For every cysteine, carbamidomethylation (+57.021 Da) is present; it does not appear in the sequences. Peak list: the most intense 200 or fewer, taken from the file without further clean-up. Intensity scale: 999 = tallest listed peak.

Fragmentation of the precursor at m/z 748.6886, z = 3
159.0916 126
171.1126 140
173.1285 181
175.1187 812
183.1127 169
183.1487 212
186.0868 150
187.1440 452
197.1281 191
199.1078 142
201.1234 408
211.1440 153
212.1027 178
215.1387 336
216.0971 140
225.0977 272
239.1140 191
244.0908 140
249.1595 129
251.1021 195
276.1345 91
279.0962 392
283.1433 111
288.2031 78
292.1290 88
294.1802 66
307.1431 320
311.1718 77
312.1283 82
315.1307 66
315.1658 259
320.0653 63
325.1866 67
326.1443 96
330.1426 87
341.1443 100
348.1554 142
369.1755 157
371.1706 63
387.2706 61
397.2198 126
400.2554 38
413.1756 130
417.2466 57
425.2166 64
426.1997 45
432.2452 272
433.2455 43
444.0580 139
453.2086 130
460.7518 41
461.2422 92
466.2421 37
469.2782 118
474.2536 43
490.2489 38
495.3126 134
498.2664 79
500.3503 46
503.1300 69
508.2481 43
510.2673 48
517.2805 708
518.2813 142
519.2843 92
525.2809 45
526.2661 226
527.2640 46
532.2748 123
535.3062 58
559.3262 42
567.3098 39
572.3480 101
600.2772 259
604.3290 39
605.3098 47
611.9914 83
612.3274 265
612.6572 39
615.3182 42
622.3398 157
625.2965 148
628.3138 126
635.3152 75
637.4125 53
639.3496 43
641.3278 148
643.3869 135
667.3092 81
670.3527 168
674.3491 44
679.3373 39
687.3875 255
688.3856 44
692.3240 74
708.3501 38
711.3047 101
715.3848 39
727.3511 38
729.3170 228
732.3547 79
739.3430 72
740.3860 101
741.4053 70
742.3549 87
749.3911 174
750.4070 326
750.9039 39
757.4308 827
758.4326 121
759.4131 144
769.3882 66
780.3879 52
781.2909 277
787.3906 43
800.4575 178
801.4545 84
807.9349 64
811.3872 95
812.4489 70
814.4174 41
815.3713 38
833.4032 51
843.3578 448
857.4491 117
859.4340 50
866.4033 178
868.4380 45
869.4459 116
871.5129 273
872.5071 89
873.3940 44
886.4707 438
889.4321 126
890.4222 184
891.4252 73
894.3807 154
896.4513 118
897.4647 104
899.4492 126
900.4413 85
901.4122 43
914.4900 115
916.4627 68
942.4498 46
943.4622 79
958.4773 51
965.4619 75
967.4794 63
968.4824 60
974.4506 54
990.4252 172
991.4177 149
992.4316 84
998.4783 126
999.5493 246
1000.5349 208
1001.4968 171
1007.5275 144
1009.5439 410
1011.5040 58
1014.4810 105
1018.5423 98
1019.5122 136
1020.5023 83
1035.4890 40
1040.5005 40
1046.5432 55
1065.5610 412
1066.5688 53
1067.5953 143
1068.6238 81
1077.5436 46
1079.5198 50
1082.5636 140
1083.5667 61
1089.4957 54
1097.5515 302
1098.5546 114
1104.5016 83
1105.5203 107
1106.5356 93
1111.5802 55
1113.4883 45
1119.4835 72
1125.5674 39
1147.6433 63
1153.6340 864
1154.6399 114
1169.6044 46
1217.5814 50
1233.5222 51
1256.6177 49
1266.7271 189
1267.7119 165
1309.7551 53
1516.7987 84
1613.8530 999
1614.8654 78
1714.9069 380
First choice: KADIQTLSGPNEFNEFYDR (prob. 0.90)
PTMs: none | Error: -2.5 ppm | Intensity explained: 11% | Bonds covered: 9 of 18 | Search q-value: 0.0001 | Protein: Putative splicing factor 3a (A0A3Q0KBM9) | Residues: 69-87 | Organism: Schistosoma mansoni | Measured neutral mass: 2243.044 Da | Order taken from the database: K1-D3, I4-G9, N11-E12, Y17-D18
Annotated peaks: 175.1187 y1, 843.3578 y6, 315.1658 b3, 600.2772 y4, 729.3170 y5, 990.4252 y7, 183.1127 b2-NH3, 453.2086 y3, 413.1756 y6-H2O^2, 914.4900 b9, 711.3047 y5-H2O, 292.1290 y4-NH3^2, 1233.5222 y9, 639.3496 b6-H2O
Further peaks fit a co-eluting peptide: KGPIYQIAFQPTNYSSSITK/3 at m/z 748.39, with 535.3062 y5, 559.3262 b5, 622.3398 y6, 899.4492 y8, 1097.5515 y10

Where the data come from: Sample origin: Schistosoma mansoni. Recorded for this sample: material: male head; time: adult, 45 days after mouse infection; sex: male. The digest was prepared with trypsin.